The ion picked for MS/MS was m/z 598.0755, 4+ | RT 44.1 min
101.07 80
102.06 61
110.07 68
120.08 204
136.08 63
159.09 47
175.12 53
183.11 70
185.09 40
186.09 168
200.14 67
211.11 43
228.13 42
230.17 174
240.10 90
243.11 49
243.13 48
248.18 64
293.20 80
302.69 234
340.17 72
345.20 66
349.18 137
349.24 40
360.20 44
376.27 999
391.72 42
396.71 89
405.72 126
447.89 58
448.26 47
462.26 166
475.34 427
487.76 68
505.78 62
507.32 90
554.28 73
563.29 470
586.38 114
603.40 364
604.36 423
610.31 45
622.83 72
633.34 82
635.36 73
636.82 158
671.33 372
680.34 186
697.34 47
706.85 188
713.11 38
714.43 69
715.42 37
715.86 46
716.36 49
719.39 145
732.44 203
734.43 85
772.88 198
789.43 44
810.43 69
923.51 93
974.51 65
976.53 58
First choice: (tmt)-DQHSIISDFSANIEQVK(tmt)
How sure: almost certain
Modified residues: a TMT 6/10/11-plex tag on the N-terminus and a TMT 6/10/11-plex tag on K17
Intensity explained: 72%
Protein: Polysaccharide biosynthesis tyrosine autokinase (E8L03_20185, A0ABX6NK86)
Position in protein: 241-257
Species: Oceanidesulfovibrio marinus
Measured neutral mass: 2388.273 Da
Residues the ladder does not order: Q2-H3
Fragment annotation: imm. Q = 101.07, imm. E = 102.06, imm. H = 110.07, imm. F = 120.08, int. AN = 186.09, int. NI-CO = 200.14, int. NI = 228.13, intact tag = 230.17, int. IE = 243.13, b4-H2O 2+ = 340.17, b1 = 345.20, b4 2+ = 349.18, y1 = 376.27, b5-H2O 2+ = 396.71, b5 2+ = 405.72, b6 2+ = 462.26, y2 = 475.34, b7 2+ = 505.78, b8-H2O 2+ = 554.28, b8 2+ = 563.29, y3-NH3 = 586.38, y3 = 603.40, b3 = 610.31, b9 2+ = 636.82, b10-H2O 2+ = 671.33, b10 2+ = 680.34, b4 = 697.34, b11-H2O 2+ = 706.85, y4-H2O = 714.43, y4-NH3 = 715.42, b11 2+ = 715.86, b11 2+ isotope = 716.36, y4 = 732.44, b12 2+ = 772.88, b5 = 810.43, b6 = 923.51

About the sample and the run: Source species: Oceanidesulfovibrio marinus. Sample conditions: run type: fraction series; strain: CS1; material: cells. Proteins were digested with trypsin. Recorded with HCD fragmentation (instrument: Q Exactive Plus).